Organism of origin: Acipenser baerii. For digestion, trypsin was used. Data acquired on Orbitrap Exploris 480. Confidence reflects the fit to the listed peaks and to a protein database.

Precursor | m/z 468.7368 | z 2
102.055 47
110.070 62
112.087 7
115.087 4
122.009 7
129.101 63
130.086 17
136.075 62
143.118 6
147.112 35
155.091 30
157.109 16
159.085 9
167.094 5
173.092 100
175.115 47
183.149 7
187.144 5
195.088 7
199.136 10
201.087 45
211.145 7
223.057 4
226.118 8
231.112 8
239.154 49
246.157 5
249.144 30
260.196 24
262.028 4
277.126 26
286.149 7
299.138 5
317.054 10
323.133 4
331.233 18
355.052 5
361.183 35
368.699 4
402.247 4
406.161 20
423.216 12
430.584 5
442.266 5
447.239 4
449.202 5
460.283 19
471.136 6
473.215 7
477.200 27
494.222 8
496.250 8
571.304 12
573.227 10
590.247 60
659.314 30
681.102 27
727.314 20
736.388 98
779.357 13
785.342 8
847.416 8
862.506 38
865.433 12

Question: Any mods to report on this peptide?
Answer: Modifications to report: none.

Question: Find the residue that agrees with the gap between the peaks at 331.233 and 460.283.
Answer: Here the gap is 129.050, a match for glutamate (E) with its residue mass of 129.043.

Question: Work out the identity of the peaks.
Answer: a2 = 173.092, y6 = 736.388, y1-H2O = 129.101, Imm-E = 102.055, b2 = 201.087, y1 = 147.112, b4 = 477.200, y2 = 260.196, int EFE = 406.161, y4 = 460.283, y3 = 331.233, y1-NH3 = 130.086, y7 = 865.433, y5-H2O = 571.304, y7-H2O = 847.416, a4 = 449.202, y4-H2O = 442.266, y6++ = 368.699

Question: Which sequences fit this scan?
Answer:
- AEFEEALK (99%)

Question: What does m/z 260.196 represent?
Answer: That's y2 at m/z 260.196, in other words the last 2 residues (LK), charge 1+.

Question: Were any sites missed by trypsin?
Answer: None present.

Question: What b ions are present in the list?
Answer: b2 and b4.